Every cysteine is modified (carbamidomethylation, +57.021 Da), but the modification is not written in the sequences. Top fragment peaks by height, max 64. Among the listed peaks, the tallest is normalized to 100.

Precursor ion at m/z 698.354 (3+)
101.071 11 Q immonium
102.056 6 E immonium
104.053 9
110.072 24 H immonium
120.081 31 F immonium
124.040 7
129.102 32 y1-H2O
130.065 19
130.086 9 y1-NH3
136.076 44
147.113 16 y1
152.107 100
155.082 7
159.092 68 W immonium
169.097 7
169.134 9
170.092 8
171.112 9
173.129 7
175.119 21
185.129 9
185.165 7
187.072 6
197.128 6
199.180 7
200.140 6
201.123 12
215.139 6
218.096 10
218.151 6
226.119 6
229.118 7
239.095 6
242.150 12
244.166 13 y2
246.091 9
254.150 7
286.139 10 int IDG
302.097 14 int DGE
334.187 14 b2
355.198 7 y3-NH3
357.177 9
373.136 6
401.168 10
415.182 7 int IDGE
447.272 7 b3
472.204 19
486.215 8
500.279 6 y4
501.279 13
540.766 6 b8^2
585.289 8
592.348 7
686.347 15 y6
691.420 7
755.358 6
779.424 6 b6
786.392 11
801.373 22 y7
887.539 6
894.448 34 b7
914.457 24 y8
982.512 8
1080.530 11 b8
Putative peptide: HK(cr)IFNADWVIDGEQQPK [0.99]
Molecular formula: C96H141N25O28; Calculated mass: 2092.0378 Da; Cleavages seen: 11 of 16; Protein match: Phosphoribosylformylglycinamidine synthase (purL, P15254); Observed mass: 2092.040 Da; Residues whose order the peaks leave open: H1-K2, F4-A6, G12-E13

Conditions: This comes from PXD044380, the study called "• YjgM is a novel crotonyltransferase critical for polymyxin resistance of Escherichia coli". The biological source of the sample is Escherichia coli. Conditions of this sample: material: whole-cell protein; genotype: wild type; extract: crotonyl-lysine peptide enrichment. The digestion used trypsin. Which instrument and fragmentation? Q Exactive and HCD.